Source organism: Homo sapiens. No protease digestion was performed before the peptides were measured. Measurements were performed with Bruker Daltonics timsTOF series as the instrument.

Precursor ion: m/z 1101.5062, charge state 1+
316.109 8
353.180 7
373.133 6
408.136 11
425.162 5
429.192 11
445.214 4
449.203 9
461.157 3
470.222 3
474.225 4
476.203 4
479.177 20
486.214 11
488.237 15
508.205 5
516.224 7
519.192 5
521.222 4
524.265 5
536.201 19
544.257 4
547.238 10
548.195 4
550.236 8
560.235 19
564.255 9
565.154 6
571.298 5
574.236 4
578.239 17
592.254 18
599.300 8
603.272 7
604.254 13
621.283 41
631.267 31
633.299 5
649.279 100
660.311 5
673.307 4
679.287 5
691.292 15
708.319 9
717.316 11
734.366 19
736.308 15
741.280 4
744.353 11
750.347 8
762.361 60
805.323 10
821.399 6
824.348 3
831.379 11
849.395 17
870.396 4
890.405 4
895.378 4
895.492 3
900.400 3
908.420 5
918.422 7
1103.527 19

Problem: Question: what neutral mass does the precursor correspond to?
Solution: 1100.499 Da [(m/z − 1.00728) × 1].

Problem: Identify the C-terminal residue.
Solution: Phenylalanine [F].

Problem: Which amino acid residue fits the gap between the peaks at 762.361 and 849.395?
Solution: The observed gap, 87.034, agrees with the residue mass of serine (S), 87.032.

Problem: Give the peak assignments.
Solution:
y5+ 524.27
b4+ 449.20
b5+ 578.24
b6+ 649.28
b7+ 762.36
b8+ 849.40
b5-H2O+ 560.24
b6-H2O+ 631.27
b7-H2O+ 744.35
b8-H2O+ 831.38
b9-H2O+ 918.42
a6+ 621.28
a7+ 734.37
a8+ 821.40
int. DEA 316.11
int. YDE 408.14
int. DEAI 429.19
int. YDEA 479.18
int. IYDE 521.22

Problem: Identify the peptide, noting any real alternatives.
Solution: GIYDEAISSF (confidence 0.99)

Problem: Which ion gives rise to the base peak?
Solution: The signal at m/z 649.279 is annotated b6+: the first 6 residues (GIYDEA), charge 1+.

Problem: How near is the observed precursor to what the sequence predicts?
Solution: A theoretical m/z of 1101.5099 puts the error at -3.3 ppm.

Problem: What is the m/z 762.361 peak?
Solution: The peak at m/z 762.361 comes from b7+, that is, the first 7 residues (GIYDEAI), charge 1+.